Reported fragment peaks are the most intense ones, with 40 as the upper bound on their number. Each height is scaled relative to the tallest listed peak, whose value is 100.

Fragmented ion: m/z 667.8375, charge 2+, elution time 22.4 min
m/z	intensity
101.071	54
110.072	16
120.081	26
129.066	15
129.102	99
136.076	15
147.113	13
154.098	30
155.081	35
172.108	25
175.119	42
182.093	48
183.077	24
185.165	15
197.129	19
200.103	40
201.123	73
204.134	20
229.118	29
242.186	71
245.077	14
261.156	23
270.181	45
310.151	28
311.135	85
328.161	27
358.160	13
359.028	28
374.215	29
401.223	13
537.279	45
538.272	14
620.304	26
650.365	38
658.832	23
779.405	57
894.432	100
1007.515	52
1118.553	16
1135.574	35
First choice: QAQIDELYAQR - almost certain
Monoisotopic mass: 1333.6626 Da; Precursor error: -1.6 ppm; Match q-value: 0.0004; Protein match: DNA repair protein (A1507_07985, A0A177NMQ8); Measured neutral mass: 1333.660 Da
Identified fragments: 894.432 y7+; 311.135 b3-NH3+; 201.123 int. ID-CO; 779.405 y6+; 101.071 a1+; 1007.515 y8+; 182.093 b2-H2O+; 537.279 y4+; 175.119 y1+; 200.103 b2+; 650.365 y5+; 1135.574 y9+; 229.118 int. ID; 374.215 y3+; 310.151 b3-H2O+; 328.161 b3+; 172.108 a2+; 183.077 b2-NH3+; 658.832 precursor-H2O++; 1118.553 y9-NH3+; 136.076 immonium Y; 245.077 int. DE; 358.160 int. IDE

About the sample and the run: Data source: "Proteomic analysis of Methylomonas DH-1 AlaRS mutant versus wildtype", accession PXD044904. The sample derives from Methylomonas sp. Recorded for this sample: strain: DH-1; material: cells; medium: nitrate mineral salts medium with 20% methane. The digestion used trypsin. These are HCD spectra acquired on Q Exactive Plus.